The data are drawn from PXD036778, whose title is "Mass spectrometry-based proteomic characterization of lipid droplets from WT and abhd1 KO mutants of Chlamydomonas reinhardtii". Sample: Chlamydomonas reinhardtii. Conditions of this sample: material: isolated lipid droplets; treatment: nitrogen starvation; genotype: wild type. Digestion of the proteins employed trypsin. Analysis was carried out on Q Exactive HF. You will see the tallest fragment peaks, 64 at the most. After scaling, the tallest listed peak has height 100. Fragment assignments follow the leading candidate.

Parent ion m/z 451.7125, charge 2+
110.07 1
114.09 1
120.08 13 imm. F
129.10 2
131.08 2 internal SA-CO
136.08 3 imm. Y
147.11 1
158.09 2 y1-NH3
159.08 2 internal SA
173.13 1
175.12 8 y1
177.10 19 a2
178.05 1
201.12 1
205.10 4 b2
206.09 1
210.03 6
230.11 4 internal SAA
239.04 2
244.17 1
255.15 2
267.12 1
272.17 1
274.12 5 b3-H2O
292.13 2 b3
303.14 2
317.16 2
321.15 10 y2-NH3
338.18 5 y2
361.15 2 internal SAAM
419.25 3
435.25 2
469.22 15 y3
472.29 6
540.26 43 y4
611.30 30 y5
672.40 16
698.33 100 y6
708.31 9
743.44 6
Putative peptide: GFSAAMYR
Assignment confidence: 99%
Chemical formula: C40H59N11O11S
Monoisotopic mass: 901.4116 Da
Intensity explained: 79%
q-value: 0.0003
Precursor neutral mass: 901.410 Da
Order not fixed by the main ion series: G1-F2